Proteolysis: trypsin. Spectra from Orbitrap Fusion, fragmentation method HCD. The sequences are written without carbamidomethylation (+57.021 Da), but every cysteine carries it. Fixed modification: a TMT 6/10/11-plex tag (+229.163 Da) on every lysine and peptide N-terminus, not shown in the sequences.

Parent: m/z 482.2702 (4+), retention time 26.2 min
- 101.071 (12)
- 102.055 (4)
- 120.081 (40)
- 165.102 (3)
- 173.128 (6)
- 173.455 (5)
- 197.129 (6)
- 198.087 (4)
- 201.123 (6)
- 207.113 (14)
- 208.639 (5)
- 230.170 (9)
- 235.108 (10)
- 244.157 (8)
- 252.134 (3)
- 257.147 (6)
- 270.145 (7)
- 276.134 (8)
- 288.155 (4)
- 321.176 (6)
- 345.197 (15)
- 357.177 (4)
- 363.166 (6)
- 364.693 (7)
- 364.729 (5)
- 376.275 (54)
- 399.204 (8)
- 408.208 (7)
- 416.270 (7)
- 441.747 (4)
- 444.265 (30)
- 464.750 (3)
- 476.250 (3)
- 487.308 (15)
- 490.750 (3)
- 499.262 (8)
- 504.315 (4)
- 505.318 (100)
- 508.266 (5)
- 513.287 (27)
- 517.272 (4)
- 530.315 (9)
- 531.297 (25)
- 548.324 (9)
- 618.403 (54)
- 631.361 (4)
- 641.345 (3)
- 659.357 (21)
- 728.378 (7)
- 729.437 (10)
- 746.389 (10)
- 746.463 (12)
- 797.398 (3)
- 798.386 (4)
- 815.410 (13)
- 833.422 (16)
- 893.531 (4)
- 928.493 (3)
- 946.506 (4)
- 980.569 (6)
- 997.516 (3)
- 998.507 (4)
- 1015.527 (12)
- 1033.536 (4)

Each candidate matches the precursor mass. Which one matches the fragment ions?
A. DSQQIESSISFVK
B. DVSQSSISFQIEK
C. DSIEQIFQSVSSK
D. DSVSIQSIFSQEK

Option B, DVSQSSISFQIEK. How many b and y ions does each candidate match? 2 for A, 14 for B, 2 for C and 6 for D.

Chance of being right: 0.99
Assignments: immonium Q (101.071); immonium E (102.055); immonium F (120.081); internal-SI-CO (173.128); internal-SI (201.123); internal-SF-CO (207.113); intact tag (230.170); internal-SF (235.108); y2-H2O++ (244.157); internal-SSI-H2O (270.145); internal-FQ (276.134); internal-SSI (288.155); b1 (345.197); internal-SFQ (363.166); y4-H2O++ (364.729); y1 (376.275); a2 (416.270); b2 (444.265); internal-ISFQ (476.250); y2-H2O (487.308); y2 (505.318); b3-H2O (513.287); b3 (531.297); y3 (618.403); a4 (631.361); b4-H2O (641.345); b4 (659.357); b5-H2O (728.378); y4-NH3 (729.437); b5 (746.389); y4 (746.463); b6-H2O (815.410); b6 (833.422); y5 (893.531); b7-H2O (928.493); b7 (946.506); y6 (980.569); b8-H2O (1015.527); b8 (1033.536)